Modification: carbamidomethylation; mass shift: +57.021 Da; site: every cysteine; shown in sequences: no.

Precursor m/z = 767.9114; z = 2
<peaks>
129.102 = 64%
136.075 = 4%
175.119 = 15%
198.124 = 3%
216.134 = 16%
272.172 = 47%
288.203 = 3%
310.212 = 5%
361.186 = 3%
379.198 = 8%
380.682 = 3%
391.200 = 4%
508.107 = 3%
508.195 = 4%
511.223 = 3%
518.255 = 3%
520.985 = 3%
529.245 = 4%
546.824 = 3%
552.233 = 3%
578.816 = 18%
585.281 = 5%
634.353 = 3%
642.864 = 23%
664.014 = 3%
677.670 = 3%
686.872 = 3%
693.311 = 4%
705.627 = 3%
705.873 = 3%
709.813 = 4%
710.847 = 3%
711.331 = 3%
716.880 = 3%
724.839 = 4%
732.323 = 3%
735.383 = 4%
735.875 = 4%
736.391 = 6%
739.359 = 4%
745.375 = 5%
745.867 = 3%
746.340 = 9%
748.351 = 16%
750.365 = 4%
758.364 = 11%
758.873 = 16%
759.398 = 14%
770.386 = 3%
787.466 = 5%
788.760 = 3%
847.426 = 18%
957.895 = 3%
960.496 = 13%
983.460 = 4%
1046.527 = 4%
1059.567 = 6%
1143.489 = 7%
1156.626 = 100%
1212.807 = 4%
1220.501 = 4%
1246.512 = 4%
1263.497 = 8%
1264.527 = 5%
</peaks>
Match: YSKPVLVYSWHR (confidence 0.99)
PTMs: none; Theoretical neutral mass: 1533.8092 Da; Neutral mass: 1533.808 Da; Order not shown by the fragments: Y1-S2, S9-H11
Peak labels: y9 at 1156.626, y10++ at 642.864, y6 at 847.426, y9++ at 578.816, y5 at 748.351, int SK at 216.134, y1 at 175.119, precursor-NH3++ at 759.398, y7 at 960.496, b3 at 379.198, y8 at 1059.567, b7 at 787.466, y4 at 585.281, int PVL at 310.212, Y immonium at 136.075, int SK-H2O at 198.124, y10-NH3++ at 634.353, b3-H2O at 361.186

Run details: Sample details: run type: standard. The method of fragmentation was HCD. Sample: chemically synthesised peptides.